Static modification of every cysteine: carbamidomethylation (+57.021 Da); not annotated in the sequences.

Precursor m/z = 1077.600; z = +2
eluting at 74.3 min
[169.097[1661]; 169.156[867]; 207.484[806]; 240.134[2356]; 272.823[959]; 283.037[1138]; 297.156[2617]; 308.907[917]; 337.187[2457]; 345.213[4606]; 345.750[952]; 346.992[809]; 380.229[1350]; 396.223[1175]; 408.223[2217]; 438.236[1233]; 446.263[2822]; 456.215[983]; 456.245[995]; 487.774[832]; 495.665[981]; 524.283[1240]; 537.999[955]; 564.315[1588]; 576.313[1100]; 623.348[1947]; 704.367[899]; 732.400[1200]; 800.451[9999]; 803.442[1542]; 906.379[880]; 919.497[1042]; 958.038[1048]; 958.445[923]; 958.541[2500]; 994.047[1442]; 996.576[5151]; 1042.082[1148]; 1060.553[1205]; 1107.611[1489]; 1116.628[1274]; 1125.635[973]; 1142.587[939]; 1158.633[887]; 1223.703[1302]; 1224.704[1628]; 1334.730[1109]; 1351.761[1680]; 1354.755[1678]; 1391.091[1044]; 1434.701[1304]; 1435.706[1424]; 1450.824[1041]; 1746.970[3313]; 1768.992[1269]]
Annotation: 345.213 = y(3); 446.263 = y(4); 800.451 = y(8); 996.576 = y(10); 1223.703 = y(12); 1351.761 = y(13); 1450.824 = y(14); 1746.970 = y(17); 958.038 = y(19)++; 1042.082 = y(21)++; 169.097 = b(2); 240.134 = b(3); 337.187 = b(4); 408.223 = b(5); 576.313 = b(7); 704.367 = b(8); 803.442 = b(9); 1158.633 = b(12); 1354.755 = b(14); 1107.611 = y(11)-NH3; 1334.730 = y(13)-NH3; 380.229 = a(5); 297.156 = internal PAQ; 396.223 = internal PAQV; 438.236 = internal PVPGS; 456.245 = internal PGSIT; 524.283 = internal PAQVQ; 564.315 = internal PAPAQV; 623.348 = internal PAQVQV; 1224.704 = y(12) M+1
Peptide call: APAPAPAQVQVQPVPGSITPTK, probability 0.99
Mods: none
Formula: C97H160N26O29
Calculated mass: 2153.1845 Da
Cleavages seen: 13 of 21
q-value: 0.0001
From protein: Testin (TES, A0A671V1X9)
Protein positions: 137-158
Residues the ladder does not order: P6-A7, V11-Q12, P13-V14, P15-I18, P20-K22

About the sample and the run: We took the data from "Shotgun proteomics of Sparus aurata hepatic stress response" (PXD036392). Organism(s): Sparus aurata. Conditions of this sample: material: liver; trial: overcrowding; time: 54 days. Proteins were subjected to digestion with trypsin. The instrument used was Q Exactive.